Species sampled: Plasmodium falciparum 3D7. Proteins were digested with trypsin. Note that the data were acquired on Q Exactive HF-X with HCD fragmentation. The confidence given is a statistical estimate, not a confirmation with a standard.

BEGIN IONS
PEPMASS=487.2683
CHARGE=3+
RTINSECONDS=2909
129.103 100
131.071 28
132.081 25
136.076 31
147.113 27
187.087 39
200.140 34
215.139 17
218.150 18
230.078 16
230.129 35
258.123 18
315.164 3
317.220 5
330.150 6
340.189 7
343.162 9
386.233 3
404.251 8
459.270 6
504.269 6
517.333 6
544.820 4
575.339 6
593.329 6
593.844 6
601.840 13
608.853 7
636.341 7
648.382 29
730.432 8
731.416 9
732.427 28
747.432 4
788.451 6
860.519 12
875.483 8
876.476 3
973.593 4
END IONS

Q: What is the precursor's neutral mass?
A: The calculation (m/z − 1.00728) × 3 returns 1458.783 Da.

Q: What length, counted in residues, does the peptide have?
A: It contains 13 residues.

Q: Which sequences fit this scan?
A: AWNDLKSQLSVAK
ID confidence: 99%

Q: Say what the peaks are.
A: [(129.103, "y_1-H2O"), (147.113, "y_1"), (200.140, "y_2-H2O"), (218.150, "y_2"), (230.129, "a_2"), (258.123, "b_2"), (317.220, "y_3"), (343.162, "int(NDL)"), (404.251, "y_4"), (517.333, "y_5"), (544.820, "y_10²⁺"), (593.329, "y_11-NH3²⁺"), (601.840, "y_11²⁺"), (732.427, "y_7"), (860.519, "y_8")]

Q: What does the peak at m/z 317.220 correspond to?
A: The peak at m/z 317.220 is assigned to y_3, which represents the last 3 residues (VAK), charge 1+.

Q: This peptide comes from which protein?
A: Glideosome-associated protein 50 (GAP50, Q8I2X3), residues 198 to 210.